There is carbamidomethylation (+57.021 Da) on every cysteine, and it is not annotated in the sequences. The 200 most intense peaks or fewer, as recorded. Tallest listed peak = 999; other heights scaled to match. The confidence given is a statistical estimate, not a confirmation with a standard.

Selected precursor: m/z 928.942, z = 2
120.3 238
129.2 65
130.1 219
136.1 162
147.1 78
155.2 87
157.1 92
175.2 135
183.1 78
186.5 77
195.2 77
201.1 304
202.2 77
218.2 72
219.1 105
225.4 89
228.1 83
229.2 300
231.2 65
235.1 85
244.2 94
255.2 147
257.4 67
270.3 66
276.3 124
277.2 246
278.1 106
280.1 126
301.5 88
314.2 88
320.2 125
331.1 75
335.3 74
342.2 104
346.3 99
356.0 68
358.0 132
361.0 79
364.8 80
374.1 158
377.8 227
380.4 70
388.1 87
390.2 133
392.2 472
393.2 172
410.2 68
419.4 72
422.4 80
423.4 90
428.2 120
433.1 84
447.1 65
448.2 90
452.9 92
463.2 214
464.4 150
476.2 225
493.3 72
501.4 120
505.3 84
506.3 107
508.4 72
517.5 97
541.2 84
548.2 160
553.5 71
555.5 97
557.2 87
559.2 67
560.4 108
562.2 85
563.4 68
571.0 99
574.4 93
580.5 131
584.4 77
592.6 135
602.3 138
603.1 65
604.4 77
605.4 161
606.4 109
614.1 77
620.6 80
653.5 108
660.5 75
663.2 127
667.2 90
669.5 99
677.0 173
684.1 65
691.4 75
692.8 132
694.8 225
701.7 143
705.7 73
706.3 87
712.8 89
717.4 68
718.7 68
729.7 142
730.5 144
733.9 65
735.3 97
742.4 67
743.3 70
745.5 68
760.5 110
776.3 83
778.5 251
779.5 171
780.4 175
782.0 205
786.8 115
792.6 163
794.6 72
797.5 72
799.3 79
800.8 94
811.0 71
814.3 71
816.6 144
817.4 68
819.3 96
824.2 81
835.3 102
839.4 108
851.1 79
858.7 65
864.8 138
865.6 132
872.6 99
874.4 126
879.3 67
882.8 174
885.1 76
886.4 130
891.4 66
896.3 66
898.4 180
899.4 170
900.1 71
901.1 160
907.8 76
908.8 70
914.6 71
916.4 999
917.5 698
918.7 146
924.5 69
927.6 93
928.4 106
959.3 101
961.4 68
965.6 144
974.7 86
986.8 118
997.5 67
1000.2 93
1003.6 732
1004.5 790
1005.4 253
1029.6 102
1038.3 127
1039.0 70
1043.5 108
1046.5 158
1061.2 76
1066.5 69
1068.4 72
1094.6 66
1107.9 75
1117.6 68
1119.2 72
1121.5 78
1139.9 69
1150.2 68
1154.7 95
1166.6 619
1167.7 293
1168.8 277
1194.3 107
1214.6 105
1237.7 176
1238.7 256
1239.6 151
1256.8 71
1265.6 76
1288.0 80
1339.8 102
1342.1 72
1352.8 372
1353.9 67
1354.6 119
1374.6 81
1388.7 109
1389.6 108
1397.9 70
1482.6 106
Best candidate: EVFEDAYSPTIEAVMR
Confidence: firm, 99%
Formula: C82H125N19O28S | Calculated monoisotopic mass: 1855.8662 Da | Matched intensity: 23% | Bonds covered: 9 of 15 | Residues whose order the peaks leave open: E1-V2, F3-E4, P9-I11, A13-M15
Annotated peaks: y(8)+ 916.4, y(9)+ 1003.6, y(8)+ 13C 917.5, y(10)+ 1166.6, y(12)+ 1352.8, a(2)+ 201.1, b(2)+ 229.2, y(10)+ 13C 1167.7, y(4)+ 476.2, y(11)+ 1237.7, y(12)++ 677.0, immonium Y 136.1, y(5)+ 605.4, b(5)-H2O+ 602.3, y(1)+ 175.2, y(1)-H2O+ 157.1, b(4)+ 505.3, b(10)-H2O+ 1121.5, b(6)+ 691.4, y(12)+ 13C 1353.9

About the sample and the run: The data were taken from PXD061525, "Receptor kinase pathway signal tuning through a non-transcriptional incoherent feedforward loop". Species of origin: Arabidopsis thaliana. The sample: treatment: mock; material: seedlings; time: 2 h treatment; extract: anti-GFP immunoprecipitate, MAKR5 gel band 60-100 kDa. For digestion, trypsin was used. The experiment used Orbitrap Fusion as its mass spectrometer. Low-resolution MS/MS; allow 0.5 m/z on fragment masses.